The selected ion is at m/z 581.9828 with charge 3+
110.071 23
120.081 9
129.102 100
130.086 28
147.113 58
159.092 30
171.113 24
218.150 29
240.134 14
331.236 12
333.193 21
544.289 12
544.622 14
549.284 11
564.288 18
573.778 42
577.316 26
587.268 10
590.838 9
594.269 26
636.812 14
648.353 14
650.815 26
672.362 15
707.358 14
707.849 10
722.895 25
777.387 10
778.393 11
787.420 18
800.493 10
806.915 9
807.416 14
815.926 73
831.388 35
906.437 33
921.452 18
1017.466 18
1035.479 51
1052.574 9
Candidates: {"LGETYKDHENIIIAK": "secure"}
Mods: none
Precursor error: +3.6 ppm
Intensity explained: 58%
Species: Mus musculus
Measured neutral mass: 1742.927 Da
Stretches of unproven order: D7-H8, E9-N10
Peak assignments:
110.071 23 imm H
120.081 9 n/a
129.102 100 y1-H2O
130.086 28 y1-NH3
147.113 58 y1
159.092 30 n/a
171.113 24 b2
218.150 29 y2
240.134 14 n/a
331.236 12 y3
333.193 21 n/a
544.289 12 y14+++
544.622 14 y14+++ isotope
549.284 11 n/a
564.288 18 n/a
573.778 42 n/a
577.316 26 n/a
587.268 10 n/a
590.838 9 y10++
594.269 26 b10++
636.812 14 n/a
648.353 14 n/a
650.815 26 b11++
672.362 15 y11++
707.358 14 b12++
707.849 10 n/a
722.895 25 y12++
777.387 10 n/a
778.393 11 n/a
787.420 18 y13++
800.493 10 y7
806.915 9 y14-H2O++
807.416 14 y14-NH3++
815.926 73 y14++
831.388 35 n/a
906.437 33 n/a
921.452 18 n/a
1017.466 18 n/a
1035.479 51 n/a
1052.574 9 y9
Likely also present: KEEEAPFWK, charge 2, m/z 582.29; its peaks: 333.193 (y2) | 577.316 (y4) | 587.268 (b5) | 648.353 (y5) | 831.388 (b7) | 906.437 (y7) | 1017.466 (b8) | 1035.479 (y8)

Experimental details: Derived from Mus musculus. Sample details: material: primary myoblasts; genotype: floxed control (Tnf flox); time: 2 days differentiation; extract: cytoplasmic protein fraction. The peptides come from proteins digested with trypsin. Measured on Orbitrap Exploris 480 (HCD).